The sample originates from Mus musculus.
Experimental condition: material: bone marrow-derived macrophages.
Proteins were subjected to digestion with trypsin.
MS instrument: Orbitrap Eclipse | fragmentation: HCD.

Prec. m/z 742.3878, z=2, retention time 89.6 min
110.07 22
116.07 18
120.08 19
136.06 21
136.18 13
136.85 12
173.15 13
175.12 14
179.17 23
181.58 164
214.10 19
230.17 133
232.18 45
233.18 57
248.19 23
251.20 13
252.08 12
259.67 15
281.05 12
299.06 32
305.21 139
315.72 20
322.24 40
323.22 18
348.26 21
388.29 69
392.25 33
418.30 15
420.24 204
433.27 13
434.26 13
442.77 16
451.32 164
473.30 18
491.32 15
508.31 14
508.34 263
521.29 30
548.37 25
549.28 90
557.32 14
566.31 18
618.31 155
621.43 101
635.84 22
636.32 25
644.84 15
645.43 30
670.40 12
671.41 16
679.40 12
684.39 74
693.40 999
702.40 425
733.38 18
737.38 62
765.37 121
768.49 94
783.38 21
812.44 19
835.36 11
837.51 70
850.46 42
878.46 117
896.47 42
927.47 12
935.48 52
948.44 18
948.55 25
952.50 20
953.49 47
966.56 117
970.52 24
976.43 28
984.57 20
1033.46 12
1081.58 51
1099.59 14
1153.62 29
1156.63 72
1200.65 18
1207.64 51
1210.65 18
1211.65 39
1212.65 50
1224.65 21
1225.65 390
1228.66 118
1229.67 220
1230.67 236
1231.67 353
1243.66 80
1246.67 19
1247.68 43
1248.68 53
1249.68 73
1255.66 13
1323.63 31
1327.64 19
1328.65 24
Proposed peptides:
1. (tmtpro)-DES(ph)FLGK(tmtpro) (very high, 99%)
Modifications: a TMTpro tag on the N-terminus, phosphorylation on S3 and a TMTpro tag on K7
Calculated monoisotopic mass: 1482.7617 Da
Intensity explained: 41%
Cleavages seen: 6 of 6
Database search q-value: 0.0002
Protein: Beta-parvin (Parvb, Q9ES46)
Position in protein: 19-25
Taxon: Mus musculus
Annotated peaks: prec-H3PO4++ = 693.40, y2 = 508.34, b1 = 420.24, y1 = 451.32, b3-H3PO4 = 618.31, tag ion = 305.21, b4-H3PO4 = 765.37, b5-H3PO4 = 878.46, y6-H3PO4 = 966.56, y3 = 621.43, y4 = 768.49, b2 = 549.28, y5-H3PO4 = 837.51, a1 = 392.25, a2 = 521.29, b5 = 976.43, imm. F = 120.08, prec-H2O++ = 733.38, a5 = 948.44, y2-NH3 = 491.32, b6 = 1033.46